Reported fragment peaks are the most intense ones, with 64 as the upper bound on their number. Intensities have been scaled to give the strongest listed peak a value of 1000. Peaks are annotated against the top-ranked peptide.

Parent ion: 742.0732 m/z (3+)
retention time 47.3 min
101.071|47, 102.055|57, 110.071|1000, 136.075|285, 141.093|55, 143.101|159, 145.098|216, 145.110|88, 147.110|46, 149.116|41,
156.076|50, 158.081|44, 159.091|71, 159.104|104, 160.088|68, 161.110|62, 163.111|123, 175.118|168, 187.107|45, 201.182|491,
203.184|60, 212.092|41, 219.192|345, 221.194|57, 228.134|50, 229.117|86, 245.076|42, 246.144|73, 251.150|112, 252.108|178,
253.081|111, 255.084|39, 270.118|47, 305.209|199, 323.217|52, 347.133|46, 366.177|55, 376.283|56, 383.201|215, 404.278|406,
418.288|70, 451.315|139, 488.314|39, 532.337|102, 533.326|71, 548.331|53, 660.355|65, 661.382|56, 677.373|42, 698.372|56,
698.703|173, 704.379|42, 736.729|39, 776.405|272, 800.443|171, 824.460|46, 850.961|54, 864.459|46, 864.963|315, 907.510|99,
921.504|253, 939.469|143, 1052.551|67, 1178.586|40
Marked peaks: 246.144 [y(2) +NL], 383.201 [y(3) +H], 404.278 [b(1) +[iTRAQ8plex]-V], 532.337 [b(2) +Q], 661.382 [b(3) +E], 776.405 [b(4) +D], 939.469 [b(5) +Y], 1052.551 [b(6) +I], 800.443 [b(8)++ +K[iTRAQ8plex]D], 864.963 [b(9)++ +E], 921.504 [b(10)++ +L], 228.134 [y(2)-H2O], 229.117 [y(2)-NH3], 366.177 [y(3)-NH3], 376.283 [a(1)], 245.076 [internal ED], 251.150 [internal LH], 252.108 [internal HN], 548.331 [internal K[iTRAQ8plex]D], 677.373 [internal K[iTRAQ8plex]DE], 101.071 [immonium Q], 102.055 [immonium E], 110.071 [immonium H], 136.075 [immonium Y], 305.209 [tag ion]
Proposed peptides:
1. [iTRAQ8plex]-VQEDYIK[iTRAQ8plex]DELHNL (confidence 99%)
Modifications: an iTRAQ 8-plex tag on the N-terminus and an iTRAQ 8-plex tag on K7
Intensity explained: 55%
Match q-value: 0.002
Source protein: 26S protease regulatory subunit 6b (C7M84_010941, A0A423T2X3)
Position in protein: 54-66
Species: Penaeus vannamei
Measured neutral mass: 2223.198 Da
Termini: one end was not made by the enzyme
Residues the ladder does not order: K7-D8, N12-L13

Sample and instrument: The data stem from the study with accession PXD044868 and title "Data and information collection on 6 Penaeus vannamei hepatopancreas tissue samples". Taxon: Penaeus vannamei. Digestion was done with trypsin. Spectrometer: Q Exactive HF.